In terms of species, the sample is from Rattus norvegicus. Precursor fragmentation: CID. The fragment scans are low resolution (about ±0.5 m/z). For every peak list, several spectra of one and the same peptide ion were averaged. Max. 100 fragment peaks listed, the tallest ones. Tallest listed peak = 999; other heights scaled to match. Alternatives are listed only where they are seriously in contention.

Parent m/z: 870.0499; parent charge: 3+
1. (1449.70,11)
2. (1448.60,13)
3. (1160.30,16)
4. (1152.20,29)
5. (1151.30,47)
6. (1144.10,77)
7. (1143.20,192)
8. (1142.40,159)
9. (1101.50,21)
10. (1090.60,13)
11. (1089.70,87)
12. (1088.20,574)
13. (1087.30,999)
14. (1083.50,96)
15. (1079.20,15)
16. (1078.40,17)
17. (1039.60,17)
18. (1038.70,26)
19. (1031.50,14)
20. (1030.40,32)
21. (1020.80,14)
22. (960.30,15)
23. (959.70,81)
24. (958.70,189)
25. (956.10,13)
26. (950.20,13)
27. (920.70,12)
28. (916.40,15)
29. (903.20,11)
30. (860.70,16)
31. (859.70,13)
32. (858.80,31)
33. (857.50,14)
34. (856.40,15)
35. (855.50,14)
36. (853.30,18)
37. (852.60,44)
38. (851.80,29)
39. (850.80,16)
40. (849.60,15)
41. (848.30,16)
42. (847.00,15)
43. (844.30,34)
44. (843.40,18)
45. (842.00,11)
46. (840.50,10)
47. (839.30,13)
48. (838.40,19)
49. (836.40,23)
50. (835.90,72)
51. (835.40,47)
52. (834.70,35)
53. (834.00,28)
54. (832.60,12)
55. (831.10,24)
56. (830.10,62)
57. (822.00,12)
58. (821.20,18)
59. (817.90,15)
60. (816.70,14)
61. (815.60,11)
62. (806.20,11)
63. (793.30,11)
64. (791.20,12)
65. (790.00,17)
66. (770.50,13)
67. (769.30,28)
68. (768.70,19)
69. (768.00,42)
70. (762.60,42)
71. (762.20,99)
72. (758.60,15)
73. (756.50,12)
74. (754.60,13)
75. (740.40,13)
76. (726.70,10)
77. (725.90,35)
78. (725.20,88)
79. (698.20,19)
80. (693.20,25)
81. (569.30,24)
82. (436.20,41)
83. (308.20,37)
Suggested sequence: FC(cam)QPC(cam)PC(cam)PLPHLANFAESC(cam)FR
Estimated probability: 98%
PTMs: carbamidomethylation on C2, carbamidomethylation on C5, carbamidomethylation on C7 and carbamidomethylation on C19 | Formula: C114H166N32O31S4 | Theoretical neutral mass: 2607.1280 Da | Intensity explained: 45% | Bond coverage: 8 of 20 | Order not fixed by the main ion series: F1-C2, P6-C7, P8-L12, A13-F15, A16-E17, S18-R21
Peak identities: b2 = 308.20 | b3 = 436.20 | y4 = 569.30 | b5 = 693.20 | y12++ or y18+++ = 725.20 | y19+++ = 768.00 | y6 = 769.30 | y14++ = 830.10 | y16++ = 958.70 | y17++ = 1038.70 | y9-H2O = 1083.50 | y18++ = 1087.30 | y9 = 1101.50 | b9-H2O or y19-H2O++ = 1142.40 | y19++ = 1151.30